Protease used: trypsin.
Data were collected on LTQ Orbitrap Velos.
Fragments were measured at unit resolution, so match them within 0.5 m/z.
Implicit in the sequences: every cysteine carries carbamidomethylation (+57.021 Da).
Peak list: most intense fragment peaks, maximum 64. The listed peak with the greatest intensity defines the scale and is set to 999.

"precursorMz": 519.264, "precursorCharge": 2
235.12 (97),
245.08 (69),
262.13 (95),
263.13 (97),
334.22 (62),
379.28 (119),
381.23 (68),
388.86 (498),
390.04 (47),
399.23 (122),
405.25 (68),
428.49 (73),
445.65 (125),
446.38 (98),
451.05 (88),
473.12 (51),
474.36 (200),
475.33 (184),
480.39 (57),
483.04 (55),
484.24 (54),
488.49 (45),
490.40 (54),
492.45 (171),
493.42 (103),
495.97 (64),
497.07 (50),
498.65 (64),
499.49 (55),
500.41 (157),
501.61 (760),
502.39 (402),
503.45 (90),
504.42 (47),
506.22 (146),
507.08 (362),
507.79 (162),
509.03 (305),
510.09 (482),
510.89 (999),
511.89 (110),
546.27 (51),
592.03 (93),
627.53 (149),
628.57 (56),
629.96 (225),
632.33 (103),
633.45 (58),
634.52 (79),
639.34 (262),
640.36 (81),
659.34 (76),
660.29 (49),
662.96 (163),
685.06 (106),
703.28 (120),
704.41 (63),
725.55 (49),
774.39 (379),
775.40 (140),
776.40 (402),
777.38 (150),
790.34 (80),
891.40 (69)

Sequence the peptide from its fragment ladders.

With m/z 519.264 and charge 2+, the precursor has a neutral mass of 1036.513 Da.

The y series goes from the C-terminus, and its starting value is water plus a proton (19.018):
y? 379.28: +360.26 = a gap (residues unknown)
y? 492.45: +113.17 = L/I
y? 639.34: +146.89 = F
y? 776.40: +137.06 = H
MH+ - last y ion: 261.12 = a gap (could be C(+57.02) + T, or F + N, or M(+15.99) + N, in either order)

Reading from the N-terminal end, the b series starts at a proton (1.007):
b2 262.13: +261.12 = a gap (could be C(+57.02) + T, or F + N, or M(+15.99) + N, in either order)
b3 399.23: +137.10 = H
b4 546.27: +147.04 = F
b5 659.34: +113.07 = L/I
b6 790.34: +131.00 = M
b7 891.40: +101.06 = T
Taking water and the last b ion from MH+ leaves 128.11 = K/Q

The steps fix <261.12>HFLMT(K/Q), where a mass stands for residues that they leave open. Each L may be isoleucine.

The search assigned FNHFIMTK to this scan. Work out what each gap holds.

FN weighs 261.111, for the gap of 261.12.
Total: 1036.516 Da calculated, 1036.513 Da from the precursor.

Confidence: secure
Ion assignments: 245.08 -> b2-17; 262.13 -> b2; 379.28 -> y3; 381.23 -> b3-18; 388.86 -> y6^2; 399.23 -> b3; 474.36 -> y4-18; 492.45 -> y4; 510.09 -> prec-18^2; 546.27 -> b4; 639.34 -> y5; 640.36 -> y5 13C; 659.34 -> b5; 776.40 -> y6; 777.38 -> y6 13C; 790.34 -> b6; 891.40 -> b7